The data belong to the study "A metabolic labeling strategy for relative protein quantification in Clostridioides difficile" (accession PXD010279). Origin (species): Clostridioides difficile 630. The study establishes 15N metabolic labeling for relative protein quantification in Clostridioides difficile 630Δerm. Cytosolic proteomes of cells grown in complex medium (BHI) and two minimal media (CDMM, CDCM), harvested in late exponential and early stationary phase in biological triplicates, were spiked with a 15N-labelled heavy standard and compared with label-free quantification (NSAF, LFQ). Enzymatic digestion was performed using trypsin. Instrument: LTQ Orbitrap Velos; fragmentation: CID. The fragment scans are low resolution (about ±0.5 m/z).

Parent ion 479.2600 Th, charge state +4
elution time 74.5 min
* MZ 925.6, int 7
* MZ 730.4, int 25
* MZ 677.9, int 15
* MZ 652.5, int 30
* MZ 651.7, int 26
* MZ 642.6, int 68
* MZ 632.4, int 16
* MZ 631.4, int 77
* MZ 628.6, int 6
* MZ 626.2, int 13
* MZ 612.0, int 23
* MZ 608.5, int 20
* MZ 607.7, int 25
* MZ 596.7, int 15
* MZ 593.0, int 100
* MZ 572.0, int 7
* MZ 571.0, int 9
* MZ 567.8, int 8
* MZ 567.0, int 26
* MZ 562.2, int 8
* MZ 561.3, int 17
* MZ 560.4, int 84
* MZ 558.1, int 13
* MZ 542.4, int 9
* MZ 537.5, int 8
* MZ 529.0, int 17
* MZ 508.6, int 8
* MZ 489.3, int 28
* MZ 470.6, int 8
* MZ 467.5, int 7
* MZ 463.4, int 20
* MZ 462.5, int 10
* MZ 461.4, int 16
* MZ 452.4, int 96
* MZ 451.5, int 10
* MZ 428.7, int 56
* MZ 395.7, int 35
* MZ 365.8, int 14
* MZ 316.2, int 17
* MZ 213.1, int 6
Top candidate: VLELGKDVAMQVAAMNPK
Match probability: 0.90
Competing matches: none in contention
Mods: none | Calculated monoisotopic mass: 1913.0114 Da | Share of listed intensity explained: 52% | Backbone bonds with an ion: 7 of 17 | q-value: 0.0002 | Observed mass: 1913.011 Da | Order not fixed by the main ion series: V1-L2, E3-A9, M15-K18
Fragment annotation: 593.0 b11 2+, 560.4 y5, 631.4 y6, 642.6 b12 2+, 489.3 y4, 730.4 y7, 463.4 b9 2+, 561.3 y5 isotope, 529.0 b10 2+, 316.2 y6 2+, 632.4 y6 isotope, 677.9 b13 2+, 365.8 y7 2+, 542.4 y5-H2O, 925.6 b9, 213.1 b2